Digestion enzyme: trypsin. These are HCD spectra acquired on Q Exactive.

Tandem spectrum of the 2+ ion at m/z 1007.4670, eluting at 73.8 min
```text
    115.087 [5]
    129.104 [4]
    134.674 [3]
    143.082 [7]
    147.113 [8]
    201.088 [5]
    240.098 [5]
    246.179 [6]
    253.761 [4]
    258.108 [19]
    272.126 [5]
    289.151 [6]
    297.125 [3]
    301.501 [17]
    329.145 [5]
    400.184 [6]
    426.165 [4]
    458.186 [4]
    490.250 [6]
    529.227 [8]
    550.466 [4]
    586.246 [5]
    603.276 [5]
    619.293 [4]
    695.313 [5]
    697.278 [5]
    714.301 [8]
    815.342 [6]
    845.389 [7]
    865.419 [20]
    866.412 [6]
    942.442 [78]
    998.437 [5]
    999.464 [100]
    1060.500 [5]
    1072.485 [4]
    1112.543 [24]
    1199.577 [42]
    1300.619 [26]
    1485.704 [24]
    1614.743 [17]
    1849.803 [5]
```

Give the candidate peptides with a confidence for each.
1. AAEQEGQTSLGPPEEDEVK | very strong

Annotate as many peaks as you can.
[(115.087, "a(2)"), (129.104, "y(1)-H2O"), (143.082, "b(2)"), (147.113, "y(1)"), (201.088, "int. AE"), (240.098, "int. EQ-H2O"), (246.179, "y(2)"), (258.108, "int. EQ"), (272.126, "b(3)"), (329.145, "int. AEQ"), (400.184, "b(4)"), (458.186, "int. AEQE"), (490.250, "y(4)"), (529.227, "b(5)"), (586.246, "b(6)"), (619.293, "y(5)"), (697.278, "b(7)-NH3"), (714.301, "b(7)"), (815.342, "b(8)"), (845.389, "y(7)"), (942.442, "y(8)"), (998.437, "b(10)-NH3"), (999.464, "y(9)"), (1072.485, "b(11)"), (1112.543, "y(10)"), (1199.577, "y(11)"), (1300.619, "y(12)"), (1485.704, "y(14)"), (1614.743, "y(15)"), (1849.803, "b(18)-H2O")]